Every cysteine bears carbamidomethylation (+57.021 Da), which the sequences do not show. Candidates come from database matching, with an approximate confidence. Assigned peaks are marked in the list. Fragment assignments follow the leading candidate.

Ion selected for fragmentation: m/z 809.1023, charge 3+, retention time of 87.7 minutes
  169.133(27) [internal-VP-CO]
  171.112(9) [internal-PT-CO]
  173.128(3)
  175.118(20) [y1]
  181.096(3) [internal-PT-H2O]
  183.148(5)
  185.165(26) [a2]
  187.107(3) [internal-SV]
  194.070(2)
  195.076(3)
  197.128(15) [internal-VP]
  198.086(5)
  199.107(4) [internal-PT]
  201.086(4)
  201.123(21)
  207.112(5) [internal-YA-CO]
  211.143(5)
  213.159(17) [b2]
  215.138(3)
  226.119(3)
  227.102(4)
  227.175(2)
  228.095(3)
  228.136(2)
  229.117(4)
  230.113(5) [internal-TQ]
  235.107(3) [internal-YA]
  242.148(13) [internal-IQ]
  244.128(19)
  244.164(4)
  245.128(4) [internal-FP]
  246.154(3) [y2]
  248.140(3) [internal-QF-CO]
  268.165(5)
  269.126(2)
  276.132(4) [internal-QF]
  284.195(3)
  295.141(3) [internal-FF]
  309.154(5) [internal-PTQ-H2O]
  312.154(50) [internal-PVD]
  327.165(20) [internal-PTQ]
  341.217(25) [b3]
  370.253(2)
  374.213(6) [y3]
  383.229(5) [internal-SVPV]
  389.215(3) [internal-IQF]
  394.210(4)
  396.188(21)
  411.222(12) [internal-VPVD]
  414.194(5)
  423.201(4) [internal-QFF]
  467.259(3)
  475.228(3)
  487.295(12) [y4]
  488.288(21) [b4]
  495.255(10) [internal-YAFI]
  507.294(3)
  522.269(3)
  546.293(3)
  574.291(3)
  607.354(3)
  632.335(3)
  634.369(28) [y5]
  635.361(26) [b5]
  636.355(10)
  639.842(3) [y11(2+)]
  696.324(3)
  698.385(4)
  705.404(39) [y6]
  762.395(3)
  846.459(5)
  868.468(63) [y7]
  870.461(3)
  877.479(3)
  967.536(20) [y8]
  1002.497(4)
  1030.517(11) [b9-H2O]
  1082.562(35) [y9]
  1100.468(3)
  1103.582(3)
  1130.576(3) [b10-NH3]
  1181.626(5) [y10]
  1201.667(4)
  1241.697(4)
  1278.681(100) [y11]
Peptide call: VIQFFPTQSVPVDVYAFIQAR
Reliability: almost certain, 99%
PTMs: none; Molecular formula: C116H173N27O30; Calculated monoisotopic mass: 2424.2842 Da; Precursor mass error: +0.4 ppm; Explained intensity: 76%; Bond coverage: 15 of 20; Organism: Phaeodactylum tricornutum

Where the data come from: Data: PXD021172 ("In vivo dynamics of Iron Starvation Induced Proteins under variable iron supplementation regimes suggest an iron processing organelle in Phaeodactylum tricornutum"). The sample under study is from Phaeodactylum tricornutum. Conditions of this sample: material: cells. Protease: trypsin. Analysis was carried out on Q Exactive Plus.